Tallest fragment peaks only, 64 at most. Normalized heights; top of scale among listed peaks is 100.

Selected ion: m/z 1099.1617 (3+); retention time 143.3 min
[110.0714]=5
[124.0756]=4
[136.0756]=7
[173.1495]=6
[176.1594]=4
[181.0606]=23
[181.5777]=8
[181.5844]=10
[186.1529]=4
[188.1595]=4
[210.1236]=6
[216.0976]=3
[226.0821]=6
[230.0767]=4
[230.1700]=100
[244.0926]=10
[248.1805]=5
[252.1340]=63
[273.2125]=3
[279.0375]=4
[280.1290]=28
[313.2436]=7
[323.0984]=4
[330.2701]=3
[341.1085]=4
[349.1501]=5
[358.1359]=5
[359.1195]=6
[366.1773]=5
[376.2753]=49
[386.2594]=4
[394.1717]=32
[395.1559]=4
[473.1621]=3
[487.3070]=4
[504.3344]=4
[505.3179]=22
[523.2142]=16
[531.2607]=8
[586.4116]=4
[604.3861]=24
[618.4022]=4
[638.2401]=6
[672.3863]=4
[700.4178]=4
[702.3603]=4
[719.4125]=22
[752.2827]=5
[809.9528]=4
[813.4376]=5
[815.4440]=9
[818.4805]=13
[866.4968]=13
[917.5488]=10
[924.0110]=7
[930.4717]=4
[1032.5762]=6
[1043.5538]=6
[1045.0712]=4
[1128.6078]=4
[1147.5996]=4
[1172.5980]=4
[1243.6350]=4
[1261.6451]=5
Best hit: [+42.0106]-S[+79.9663]S[+79.9663]VNEDNQMELDLK[+229.1629]NDDVVDVEK[+229.1629] (0.99)
Calculated mass: 3294.4658 Da
Cleavages seen: 13 of 22
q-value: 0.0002
Protein's organism: Plasmodium falciparum
Order not fixed by the main ion series: S1-M9, E10-L11
Peak assignments: intact tag (230.17), b2-H3PO4 (279.04), internal-NED-H2O (341.11), internal-DNQ (358.14), internal-NED (359.12), y1 (376.28), internal-NEDN (473.16), y2-H2O (487.31), y2 (505.32), y3 (604.39), internal-DLK[+229.1629]N (700.42), internal-K[+229.1629]NDD (702.36), y4 (719.41), y10(2+) (809.95), y5 (818.48), y11(2+) (866.50), y6 (917.55), y12(2+) (924.01), y7 (1032.58), y14(2+) (1045.07), y8 (1147.60), y9-H2O (1243.64), y9 (1261.65)

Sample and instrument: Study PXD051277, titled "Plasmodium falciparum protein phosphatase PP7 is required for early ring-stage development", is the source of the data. The sample was sourced from Plasmodium falciparum 3D7. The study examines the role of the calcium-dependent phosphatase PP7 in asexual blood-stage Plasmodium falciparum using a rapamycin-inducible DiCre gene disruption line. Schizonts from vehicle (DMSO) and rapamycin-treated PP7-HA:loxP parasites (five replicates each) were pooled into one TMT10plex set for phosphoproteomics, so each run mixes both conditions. Saponin-lysed schizont pellets, urea lysis, LysC/trypsin digestion, TMT10plex labelling and pooling, SMOAC (TiO2 then Fe-NTA) phosphopeptide enrichment, basic reversed-phase fractionation; Orbitrap Eclipse with HCD MS2 or SPS-MS3 acquisition. Recorded for this sample: strain: 3D7 DiCre PP7-HA:loxP; material: schizonts (saponin-lysed parasite pellet); medium: RPMI 1640 with Albumax II in human erythrocytes; extract: SMOAC phosphopeptide enrichment, basic reversed-phase fractionation; tmt channels: vehicle (DMSO) vs rapamycin-induced PP7 disruption, 5 each; fraction: fraction 4. Digested with trypsin. Acquisition: HCD on Orbitrap Eclipse.